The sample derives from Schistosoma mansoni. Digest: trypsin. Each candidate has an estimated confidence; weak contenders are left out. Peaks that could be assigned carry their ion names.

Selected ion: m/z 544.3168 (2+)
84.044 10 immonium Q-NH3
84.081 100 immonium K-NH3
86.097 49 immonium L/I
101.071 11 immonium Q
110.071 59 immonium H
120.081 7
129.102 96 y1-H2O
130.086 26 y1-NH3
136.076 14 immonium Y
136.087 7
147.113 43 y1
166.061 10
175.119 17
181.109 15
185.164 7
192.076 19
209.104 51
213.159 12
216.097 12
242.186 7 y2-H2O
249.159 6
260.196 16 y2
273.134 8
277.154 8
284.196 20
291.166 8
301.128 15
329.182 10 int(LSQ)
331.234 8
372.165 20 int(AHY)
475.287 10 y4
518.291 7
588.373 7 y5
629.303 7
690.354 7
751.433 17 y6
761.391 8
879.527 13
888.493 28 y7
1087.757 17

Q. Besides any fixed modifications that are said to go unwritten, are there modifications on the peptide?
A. Negative.

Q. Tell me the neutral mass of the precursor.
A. The m/z less the proton mass (1.00728), all multiplied by 2, is 1086.619 Da.

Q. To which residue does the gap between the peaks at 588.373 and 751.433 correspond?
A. The interval measures 163.060 and matches tyrosine (Y), residue mass 163.063.

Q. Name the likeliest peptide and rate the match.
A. KAHYLSQLK
Chance of being right: 98%

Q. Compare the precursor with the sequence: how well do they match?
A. Using the theoretical m/z of 544.3166, one obtains an error of +0.4 ppm.

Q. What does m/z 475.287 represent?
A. The ion at m/z 475.287 is y4, corresponding to the last 4 residues (SQLK), charge 1+.